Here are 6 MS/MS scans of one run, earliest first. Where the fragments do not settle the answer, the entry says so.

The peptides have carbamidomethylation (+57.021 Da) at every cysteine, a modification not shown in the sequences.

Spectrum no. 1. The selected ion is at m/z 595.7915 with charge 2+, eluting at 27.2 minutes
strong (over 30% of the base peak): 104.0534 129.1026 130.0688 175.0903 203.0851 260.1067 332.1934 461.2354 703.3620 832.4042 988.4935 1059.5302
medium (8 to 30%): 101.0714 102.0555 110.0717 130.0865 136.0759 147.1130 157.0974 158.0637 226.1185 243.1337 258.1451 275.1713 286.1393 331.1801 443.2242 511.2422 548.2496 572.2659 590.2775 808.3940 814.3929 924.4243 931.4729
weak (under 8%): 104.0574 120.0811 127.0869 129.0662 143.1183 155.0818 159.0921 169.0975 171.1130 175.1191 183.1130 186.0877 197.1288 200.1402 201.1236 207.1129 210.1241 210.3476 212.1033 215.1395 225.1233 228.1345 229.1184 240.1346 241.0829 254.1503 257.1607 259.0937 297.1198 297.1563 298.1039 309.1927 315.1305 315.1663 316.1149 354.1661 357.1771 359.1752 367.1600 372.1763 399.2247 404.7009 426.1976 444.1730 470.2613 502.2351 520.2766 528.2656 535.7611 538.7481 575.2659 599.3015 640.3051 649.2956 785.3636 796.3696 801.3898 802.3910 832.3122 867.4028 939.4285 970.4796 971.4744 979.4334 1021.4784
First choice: none found

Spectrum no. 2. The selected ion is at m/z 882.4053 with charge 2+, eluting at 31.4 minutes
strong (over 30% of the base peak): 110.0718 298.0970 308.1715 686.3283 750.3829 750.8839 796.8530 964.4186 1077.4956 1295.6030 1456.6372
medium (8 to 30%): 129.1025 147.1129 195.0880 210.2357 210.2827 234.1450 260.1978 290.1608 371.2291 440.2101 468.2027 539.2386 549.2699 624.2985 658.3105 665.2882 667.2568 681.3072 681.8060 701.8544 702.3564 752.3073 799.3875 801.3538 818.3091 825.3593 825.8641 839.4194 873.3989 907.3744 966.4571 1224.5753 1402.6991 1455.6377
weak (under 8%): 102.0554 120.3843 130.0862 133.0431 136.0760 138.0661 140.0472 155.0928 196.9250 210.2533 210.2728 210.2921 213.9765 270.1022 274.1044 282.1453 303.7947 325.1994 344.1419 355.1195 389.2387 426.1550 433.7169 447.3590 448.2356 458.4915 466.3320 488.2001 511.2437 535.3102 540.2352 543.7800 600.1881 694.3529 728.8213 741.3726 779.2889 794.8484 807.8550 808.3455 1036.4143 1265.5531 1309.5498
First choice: IGHCAFLYDHCELK via the M+1 peak
Confidence: confident
Not ruled out: -
Monoisotopic mass: 1761.7967 Da
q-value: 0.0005
Peak annotations: y1 = 147.1129 | y2 = 260.1978 | y3 = 389.2387 | y4 = 549.2699 | y5 = 686.3283 | y6 = 801.3538 | y7 = 964.4186 | y9 = 1224.5753 | y10 = 1295.6030 | y11 = 1455.6377 | y12^2 = 796.8530 | y13^2 = 825.3593 | b3 = 308.1715 | b4 = 468.2027 | b5 = 539.2386 | b7 = 799.3875 | b12^2 = 752.3073 | y1-18 = 129.1025 | y1-17 = 130.0862 | y3-18 = 371.2291 | b3-18 = 290.1608 | a4 = 440.2101 | a5 = 511.2437 | p-17^2 = 873.3989 | internal GH = 195.0880 | internal HC-28 = 270.1022 | internal HC = 298.0970 | internal GHC = 355.1195 | internal GHCA = 426.1550 | imm E = 102.0554 | imm H = 110.0718 | imm C(cam) = 133.0431 | imm Y = 136.0760 | y13^2 isotope = 825.8641 | y11 isotope = 1456.6372

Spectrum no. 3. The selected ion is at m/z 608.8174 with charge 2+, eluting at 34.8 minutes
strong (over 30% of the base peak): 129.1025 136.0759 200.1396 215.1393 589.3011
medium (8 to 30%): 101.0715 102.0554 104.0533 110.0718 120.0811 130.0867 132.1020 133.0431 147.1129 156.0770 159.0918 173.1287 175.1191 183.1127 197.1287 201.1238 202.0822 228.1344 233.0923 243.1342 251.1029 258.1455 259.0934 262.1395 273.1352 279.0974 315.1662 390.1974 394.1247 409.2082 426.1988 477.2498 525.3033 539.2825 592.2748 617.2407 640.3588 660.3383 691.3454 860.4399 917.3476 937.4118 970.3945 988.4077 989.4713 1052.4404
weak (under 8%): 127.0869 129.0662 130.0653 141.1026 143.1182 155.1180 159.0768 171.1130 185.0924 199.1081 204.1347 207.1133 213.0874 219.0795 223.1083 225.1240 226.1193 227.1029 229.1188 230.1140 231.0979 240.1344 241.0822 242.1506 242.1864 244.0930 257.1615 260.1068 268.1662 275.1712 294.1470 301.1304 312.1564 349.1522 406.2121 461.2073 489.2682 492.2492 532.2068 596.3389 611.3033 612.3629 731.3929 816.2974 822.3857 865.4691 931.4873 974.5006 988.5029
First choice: NLQEEIVGEGK via the M+1 peak
Confidence: fairly confident
Not ruled out: -
Monoisotopic mass: 1214.6143 Da
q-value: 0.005
Peak annotations: y1 = 147.1129 | y2 = 204.1347 | y4 = 390.1974 | y5 = 489.2682 | y7 = 731.3929 | y8 = 860.4399 | y9 = 988.5029 | b2 = 228.1344 | y1-18 = 129.1025 | y1-17 = 130.0867 | y3-18 = 315.1662 | a2 = 200.1396 | imm Q = 101.0715 | imm E = 102.0554

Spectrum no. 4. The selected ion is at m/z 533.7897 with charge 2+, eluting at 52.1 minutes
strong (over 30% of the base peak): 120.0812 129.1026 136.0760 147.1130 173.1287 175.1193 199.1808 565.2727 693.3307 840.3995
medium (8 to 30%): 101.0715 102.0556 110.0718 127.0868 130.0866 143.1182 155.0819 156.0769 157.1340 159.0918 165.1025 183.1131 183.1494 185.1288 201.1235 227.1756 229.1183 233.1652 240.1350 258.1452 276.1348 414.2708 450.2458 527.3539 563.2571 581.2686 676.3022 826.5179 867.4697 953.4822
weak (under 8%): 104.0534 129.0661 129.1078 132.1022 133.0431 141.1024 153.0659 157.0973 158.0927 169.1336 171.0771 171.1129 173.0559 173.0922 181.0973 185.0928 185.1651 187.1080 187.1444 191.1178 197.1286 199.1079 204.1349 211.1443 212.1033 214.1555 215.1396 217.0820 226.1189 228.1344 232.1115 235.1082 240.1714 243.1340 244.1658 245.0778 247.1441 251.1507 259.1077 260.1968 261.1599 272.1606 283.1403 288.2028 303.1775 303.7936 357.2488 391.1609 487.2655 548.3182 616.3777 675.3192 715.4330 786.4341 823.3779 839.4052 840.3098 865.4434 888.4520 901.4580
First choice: LLFQDFQR
Confidence: confident
Not ruled out: -
Monoisotopic mass: 1065.5607 Da
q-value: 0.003
Peptide ends: one end was not made by the enzyme
Peak annotations: y1 = 175.1193 | y2 = 303.1775 | y3 = 450.2458 | y4 = 565.2727 | y4^2 = 283.1403 | y5 = 693.3307 | y6 = 840.3995 | y7 = 953.4822 | b2 = 227.1756 | y1-17 = 158.0927 | y5-18 = 675.3192 | y5-17 = 676.3022 | y6-17 = 823.3779 | a2 = 199.1808 | internal FQD = 391.1609 | imm Q = 101.0715 | imm F = 120.0812

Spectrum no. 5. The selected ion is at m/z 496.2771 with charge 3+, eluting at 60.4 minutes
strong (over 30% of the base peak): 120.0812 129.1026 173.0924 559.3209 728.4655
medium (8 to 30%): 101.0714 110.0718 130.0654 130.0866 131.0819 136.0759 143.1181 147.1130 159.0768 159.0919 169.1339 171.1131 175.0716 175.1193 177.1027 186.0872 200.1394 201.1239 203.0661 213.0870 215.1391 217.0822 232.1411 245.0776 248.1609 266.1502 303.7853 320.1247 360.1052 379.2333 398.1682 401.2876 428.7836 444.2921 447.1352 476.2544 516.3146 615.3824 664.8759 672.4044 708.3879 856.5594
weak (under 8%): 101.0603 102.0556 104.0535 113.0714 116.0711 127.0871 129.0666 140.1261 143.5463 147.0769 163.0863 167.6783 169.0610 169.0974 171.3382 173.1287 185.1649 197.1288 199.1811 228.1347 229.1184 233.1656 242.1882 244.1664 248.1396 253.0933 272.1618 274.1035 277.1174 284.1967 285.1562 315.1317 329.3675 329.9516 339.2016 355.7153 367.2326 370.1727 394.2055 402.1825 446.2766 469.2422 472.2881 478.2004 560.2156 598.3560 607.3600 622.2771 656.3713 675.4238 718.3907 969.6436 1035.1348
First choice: ASDEDLKLVDLLR
Confidence: confident
Not ruled out: -
Monoisotopic mass: 1485.8039 Da
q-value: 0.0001
Peptide ends: one end was not made by the enzyme
Peak annotations: y1 = 175.1193 | y3 = 401.2876 | y4 = 516.3146 | y5 = 615.3824 | y6 = 728.4655 | y7 = 856.5594 | y7^2 = 428.7836 | y8 = 969.6436 | y10^2 = 607.3600 | y11^2 = 664.8759 | y12^2 = 708.3879 | b2 = 159.0768 | b3 = 274.1035 | y5-17 = 598.3560 | a2 = 131.0819 | internal DED = 360.1052 | internal SDED = 447.1352 | imm E = 102.0556

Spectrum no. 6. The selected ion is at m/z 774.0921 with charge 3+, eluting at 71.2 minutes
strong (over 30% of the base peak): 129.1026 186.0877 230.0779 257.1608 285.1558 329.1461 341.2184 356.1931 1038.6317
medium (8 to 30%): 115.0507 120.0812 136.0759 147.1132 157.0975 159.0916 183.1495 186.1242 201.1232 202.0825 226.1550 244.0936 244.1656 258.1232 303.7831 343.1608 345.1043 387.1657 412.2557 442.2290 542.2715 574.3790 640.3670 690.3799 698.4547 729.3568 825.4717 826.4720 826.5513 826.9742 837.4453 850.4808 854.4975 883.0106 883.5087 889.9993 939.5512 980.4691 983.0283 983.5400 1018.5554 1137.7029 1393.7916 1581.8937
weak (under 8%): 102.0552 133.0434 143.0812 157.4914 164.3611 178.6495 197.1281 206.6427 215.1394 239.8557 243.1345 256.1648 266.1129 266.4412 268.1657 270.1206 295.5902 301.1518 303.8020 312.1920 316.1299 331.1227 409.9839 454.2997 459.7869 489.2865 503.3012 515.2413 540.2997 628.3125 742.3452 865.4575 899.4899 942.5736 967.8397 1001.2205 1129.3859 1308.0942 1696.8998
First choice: [+43.0058]-AAVAWEAGKPLTVETIEVAPPK
Confidence: fairly confident
Not ruled out: -
Monoisotopic mass: 2319.2474 Da
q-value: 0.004
Peak annotations: y1 = 147.1132 | y2 = 244.1656 | y3 = 341.2184 | y4 = 412.2557 | y5^2 = 256.1648 | y6 = 640.3670 | y8 = 854.4975 | y9 = 983.5400 | y13 = 1393.7916 | y16^2 = 825.4717 | y17^2 = 889.9993 | y19^2 = 1018.5554 | b1 = 115.0507 | b2 = 186.0877 | b3 = 285.1558 | b4 = 356.1931 | b5 = 542.2715 | b7 = 742.3452 | y1-18 = 129.1026 | y2-18 = 226.1550 | a3 = 257.1608 | internal GK = 186.1242 | internal LT-18 = 197.1281 | internal TV = 201.1232 | internal LT = 215.1394 | internal IE = 243.1345 | internal AW = 258.1232 | internal VAP = 268.1657 | internal PLT = 312.1920 | internal WE = 316.1299 | internal AWE = 387.1657 | internal PLTVE = 540.2997 | imm E = 102.0552 | imm W = 159.0916

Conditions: Biological source: Actinia fragacea. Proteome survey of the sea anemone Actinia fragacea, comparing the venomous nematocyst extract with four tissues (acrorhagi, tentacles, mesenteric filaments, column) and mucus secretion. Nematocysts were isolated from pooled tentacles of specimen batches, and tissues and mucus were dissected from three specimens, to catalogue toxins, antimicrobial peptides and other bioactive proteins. Sample conditions: extract: SDT buffer protein extract, trypsin digest. Protease: trypsin. These are HCD spectra acquired on Q Exactive HF.